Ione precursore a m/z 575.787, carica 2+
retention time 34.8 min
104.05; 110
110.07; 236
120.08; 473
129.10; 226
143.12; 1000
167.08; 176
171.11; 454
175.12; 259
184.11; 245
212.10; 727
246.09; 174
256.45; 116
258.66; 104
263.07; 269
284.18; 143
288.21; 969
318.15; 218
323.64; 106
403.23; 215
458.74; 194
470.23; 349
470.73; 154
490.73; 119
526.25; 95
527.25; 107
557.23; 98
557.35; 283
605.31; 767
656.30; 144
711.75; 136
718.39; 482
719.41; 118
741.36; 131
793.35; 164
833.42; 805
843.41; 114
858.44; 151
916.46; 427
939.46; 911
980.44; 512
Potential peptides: {"GIM[+15.9949]DIW[+15.9949]DLR": "90%"}
PTMs: oxidation on M3 and oxidation on W6
Calculated mass: 1149.5488 Da
Intensity explained: 53%
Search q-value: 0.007
From protein: Dissimilatory-type sulfite reductase subunit alpha (dsrA, A0A4P6I528)
Location: 117-125
Neutral mass: 1149.559 Da
Fragment ions: y1 = 175.12, y2 = 288.21, y3 = 403.23, y4 = 605.31, y5 = 718.39, y6 = 833.42, y7 = 980.44, y7 2+ = 490.73, b2 = 171.11, b3 = 318.15, y7-CH4SO = 916.46, a2 = 143.12, int. M[+15.9949]D = 263.07, Imm-M = 104.05

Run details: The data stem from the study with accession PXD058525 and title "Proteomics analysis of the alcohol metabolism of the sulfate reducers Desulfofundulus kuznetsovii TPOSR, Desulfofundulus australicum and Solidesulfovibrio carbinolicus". Sample details: material: cells; genotype: wild type; treatment: electron donor: methanol; dose: 20 mM; medium: sulfate basal medium with cobalt and vitamin B12; time: mid-exponential phase. The digesting enzyme was trypsin. MS2 spectra: HCD, acquired on Orbitrap Exploris 480.